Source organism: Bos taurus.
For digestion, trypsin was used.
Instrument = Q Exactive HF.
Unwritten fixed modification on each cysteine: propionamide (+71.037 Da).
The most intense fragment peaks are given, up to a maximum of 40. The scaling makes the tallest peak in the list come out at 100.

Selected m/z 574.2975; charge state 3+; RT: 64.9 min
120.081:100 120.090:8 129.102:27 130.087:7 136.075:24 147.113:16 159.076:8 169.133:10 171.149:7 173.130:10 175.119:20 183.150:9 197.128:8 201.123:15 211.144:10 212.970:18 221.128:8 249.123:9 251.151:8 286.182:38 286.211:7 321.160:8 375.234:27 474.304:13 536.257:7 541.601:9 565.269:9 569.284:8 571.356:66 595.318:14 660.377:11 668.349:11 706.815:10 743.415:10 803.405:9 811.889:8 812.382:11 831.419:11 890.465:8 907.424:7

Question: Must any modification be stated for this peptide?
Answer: Modifications to report: none.

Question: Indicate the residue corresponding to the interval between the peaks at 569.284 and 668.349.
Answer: The spacing comes out at 99.065. That corresponds to valine (V), residue mass 99.068.

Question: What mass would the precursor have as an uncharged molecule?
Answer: 1719.871 Da, which is the difference m/z − 1.00728 multiplied by 3.

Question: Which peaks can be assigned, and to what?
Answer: 120.081 [F immonium], 136.075 [Y immonium], 169.133 [PV-CO internal], 173.130 [SL-CO internal], 175.119 [y1+], 197.128 [PV internal], 201.123 [SL internal], 251.151 [IH internal], 286.182 [y5++], 375.234 [y3+], 474.304 [y4+], 569.284 [b5+], 571.356 [y5+], 668.349 [b6+], 743.415 [y7+], 831.419 [b7+], 890.465 [y8+]

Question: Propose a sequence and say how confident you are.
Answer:
* FGNIHVYFGDPVSLR | firm

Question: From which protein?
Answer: Dihydroxyacetone phosphate acyltransferase (GNPAT, A4IF87), residues 321 to 335.

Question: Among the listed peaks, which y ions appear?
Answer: y1, y3, y4, y5, y7 and y8.